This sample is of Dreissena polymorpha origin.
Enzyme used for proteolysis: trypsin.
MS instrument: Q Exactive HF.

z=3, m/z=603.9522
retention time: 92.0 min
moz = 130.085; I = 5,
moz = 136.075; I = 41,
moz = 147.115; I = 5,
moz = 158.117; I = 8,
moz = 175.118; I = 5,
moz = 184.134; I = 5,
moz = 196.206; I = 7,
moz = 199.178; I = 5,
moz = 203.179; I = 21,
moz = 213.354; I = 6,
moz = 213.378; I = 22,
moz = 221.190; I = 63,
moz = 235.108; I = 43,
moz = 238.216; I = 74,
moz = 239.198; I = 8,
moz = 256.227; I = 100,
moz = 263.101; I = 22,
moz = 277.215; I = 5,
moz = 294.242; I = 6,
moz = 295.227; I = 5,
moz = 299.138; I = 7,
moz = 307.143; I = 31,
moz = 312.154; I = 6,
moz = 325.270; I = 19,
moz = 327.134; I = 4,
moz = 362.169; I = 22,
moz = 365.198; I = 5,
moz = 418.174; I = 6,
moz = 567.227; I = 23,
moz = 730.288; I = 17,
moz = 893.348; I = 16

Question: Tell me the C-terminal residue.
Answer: Lysine, written K.

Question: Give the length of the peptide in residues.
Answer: 14 amino acid residues.

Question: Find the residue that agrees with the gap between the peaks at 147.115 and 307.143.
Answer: The distance between the peaks is 160.028, which fits the residue mass of cysteine (C) with carbamidomethylation, 160.031.

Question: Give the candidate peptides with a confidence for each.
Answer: DFVLLDTLYYMEC[Carbamidomethyl]K [0.99]

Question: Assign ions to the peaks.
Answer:
130.085	y(1)-NH3
136.075	imm(Y)
147.115	y(1)
235.108	a(2)
263.101	b(2)
307.143	y(2)
362.169	b(3)
418.174	y(3)-H2O
567.227	y(4)
730.288	y(5)
893.348	y(6)

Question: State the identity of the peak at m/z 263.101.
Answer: The m/z 263.101 peak is b(2), meaning the first 2 residues (DF), charge 1+.